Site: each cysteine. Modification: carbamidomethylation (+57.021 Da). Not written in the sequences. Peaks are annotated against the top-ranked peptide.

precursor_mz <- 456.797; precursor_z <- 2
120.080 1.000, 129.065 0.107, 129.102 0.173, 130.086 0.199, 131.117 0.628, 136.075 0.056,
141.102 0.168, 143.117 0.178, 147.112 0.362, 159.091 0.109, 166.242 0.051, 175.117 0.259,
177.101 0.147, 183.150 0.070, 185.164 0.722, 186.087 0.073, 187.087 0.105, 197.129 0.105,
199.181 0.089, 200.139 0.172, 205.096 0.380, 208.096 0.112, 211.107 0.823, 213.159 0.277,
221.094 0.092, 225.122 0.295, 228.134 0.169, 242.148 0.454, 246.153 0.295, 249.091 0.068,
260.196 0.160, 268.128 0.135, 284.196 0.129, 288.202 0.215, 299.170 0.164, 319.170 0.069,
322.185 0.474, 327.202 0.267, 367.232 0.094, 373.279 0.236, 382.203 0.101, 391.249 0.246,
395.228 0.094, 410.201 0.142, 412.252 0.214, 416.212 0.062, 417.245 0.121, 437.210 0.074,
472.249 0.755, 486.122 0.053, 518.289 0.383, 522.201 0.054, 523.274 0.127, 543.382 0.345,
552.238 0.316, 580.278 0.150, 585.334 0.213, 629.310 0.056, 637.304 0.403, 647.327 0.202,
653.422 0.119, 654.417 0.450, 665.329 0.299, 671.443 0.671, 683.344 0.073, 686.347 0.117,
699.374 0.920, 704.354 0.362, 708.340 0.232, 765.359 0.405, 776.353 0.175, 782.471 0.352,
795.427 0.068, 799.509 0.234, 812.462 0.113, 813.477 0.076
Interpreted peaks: 147.112 y1, 260.196 y2, 373.279 y3, 543.382 y5, 671.443 y6, 799.509 y7, 242.148 b2, 129.102 y1-H2O, 130.086 y1-NH3, 654.417 y6-NH3, 782.471 y7-NH3, 225.122 b2-NH3, 410.201 b4-NH3, 284.196 internal GIL, 299.170 internal QGI, 412.252 internal QGIL
Peptide matches:
1. LQQGILIK 0.99
Modified residues: none
Monoisotopic mass: 911.5804 Da
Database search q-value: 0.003

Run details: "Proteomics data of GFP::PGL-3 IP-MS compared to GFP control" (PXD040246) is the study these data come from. The sample was taken from Caenorhabditis elegans. Sample details: material: embryos; treatment: heat stress (26 °C); extract: GFP-Trap immunoprecipitation. Digestion protease: trypsin. Instrument: Orbitrap Exploris 480, HCD.